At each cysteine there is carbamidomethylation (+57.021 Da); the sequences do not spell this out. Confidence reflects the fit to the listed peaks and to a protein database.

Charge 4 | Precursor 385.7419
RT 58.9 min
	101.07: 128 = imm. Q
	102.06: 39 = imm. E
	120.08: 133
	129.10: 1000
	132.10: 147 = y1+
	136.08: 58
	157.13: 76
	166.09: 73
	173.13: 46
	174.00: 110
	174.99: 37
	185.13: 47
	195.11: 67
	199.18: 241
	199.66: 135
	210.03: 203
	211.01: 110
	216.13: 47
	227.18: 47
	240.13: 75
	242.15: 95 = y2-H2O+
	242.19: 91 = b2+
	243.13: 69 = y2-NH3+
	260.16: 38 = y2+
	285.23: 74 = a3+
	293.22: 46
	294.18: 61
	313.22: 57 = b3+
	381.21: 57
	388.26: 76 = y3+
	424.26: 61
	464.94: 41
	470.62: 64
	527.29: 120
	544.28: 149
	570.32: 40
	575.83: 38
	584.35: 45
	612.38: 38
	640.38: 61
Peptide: LKALQEKVEIKQL (confidence 0.90)
Molecular formula: C70H126N18O20; Precursor mass error: -0.7 ppm; Bond coverage: 5 of 12; Protein: X-ray repair cross-complementing protein 5 (XRCC5, P13010); Location: 659-671; Precursor neutral mass: 1538.938 Da; Stretches of unproven order: L1-K2, L4-I10

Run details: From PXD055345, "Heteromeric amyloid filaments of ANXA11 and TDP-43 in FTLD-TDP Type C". The sample was obtained from Homo sapiens. Proteins were subjected to digestion with chymotrypsin. Run on Q Exactive Plus, fragmented with HCD.